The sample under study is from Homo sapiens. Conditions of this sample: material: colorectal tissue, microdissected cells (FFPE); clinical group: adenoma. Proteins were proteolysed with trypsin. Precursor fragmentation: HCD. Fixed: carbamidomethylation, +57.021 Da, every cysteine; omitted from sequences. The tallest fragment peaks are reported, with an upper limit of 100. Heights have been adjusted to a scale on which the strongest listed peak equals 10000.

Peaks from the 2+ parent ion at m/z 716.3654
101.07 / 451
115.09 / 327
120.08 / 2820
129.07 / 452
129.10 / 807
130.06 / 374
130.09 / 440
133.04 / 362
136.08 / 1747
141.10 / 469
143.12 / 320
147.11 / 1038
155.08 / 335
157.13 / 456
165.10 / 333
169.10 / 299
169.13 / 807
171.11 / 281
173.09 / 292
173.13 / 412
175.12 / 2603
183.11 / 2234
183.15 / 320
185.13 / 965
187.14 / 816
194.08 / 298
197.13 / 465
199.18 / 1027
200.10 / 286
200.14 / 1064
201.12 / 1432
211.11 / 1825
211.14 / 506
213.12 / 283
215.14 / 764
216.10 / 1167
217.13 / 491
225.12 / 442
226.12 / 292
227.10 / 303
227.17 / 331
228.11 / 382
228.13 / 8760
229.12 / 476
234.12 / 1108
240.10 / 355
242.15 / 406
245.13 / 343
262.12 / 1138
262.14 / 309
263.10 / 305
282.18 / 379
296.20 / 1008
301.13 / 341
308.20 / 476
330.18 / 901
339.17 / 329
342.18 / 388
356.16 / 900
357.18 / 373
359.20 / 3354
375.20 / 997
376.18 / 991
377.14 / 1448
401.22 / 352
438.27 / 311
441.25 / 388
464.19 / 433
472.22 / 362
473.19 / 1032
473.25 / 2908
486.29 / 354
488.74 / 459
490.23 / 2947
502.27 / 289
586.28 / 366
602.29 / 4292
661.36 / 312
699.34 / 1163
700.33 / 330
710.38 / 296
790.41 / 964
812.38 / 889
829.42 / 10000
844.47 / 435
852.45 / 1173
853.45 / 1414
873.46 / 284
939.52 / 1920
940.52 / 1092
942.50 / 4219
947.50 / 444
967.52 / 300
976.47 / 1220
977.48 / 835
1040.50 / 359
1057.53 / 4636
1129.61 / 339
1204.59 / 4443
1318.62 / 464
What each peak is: 120.08: F immonium, 175.12: y1, 200.14: a2, 201.12: int DI-CO, 211.11: b2-NH3, 228.13: b2, 229.12: int DI, 234.12: int NF-CO, 245.13: y2-NH3, 262.12: int NF, 263.10: int FD, 339.17: int NLE-H2O, 342.18: y3-NH3, 357.18: int NLE, 359.20: y3, 375.20: b3, 376.18: int FDI, 377.14: int NFD, 472.22: b4-H2O, 490.23: b4, 586.28: b5-NH3, 602.29: y5, 699.34: b6-H2O, 700.33: b6-NH3, 812.38: y7-NH3, 829.42: y7, 942.50: y8, 1040.50: y9-NH3, 1057.53: y9, 1204.59: y10, 1318.62: y11
Candidates:
1. LNFDINLENPSR	almost certain, 99%
Mods: none
Elemental formula: C62H98N18O21
Monoisotopic mass: 1430.7154 Da
Explained intensity: 59%
Backbone bonds with an ion: 8 of 11
Protein: Telomerase protein component 1 (TEP1, Q99973)
Neutral mass: 1430.716 Da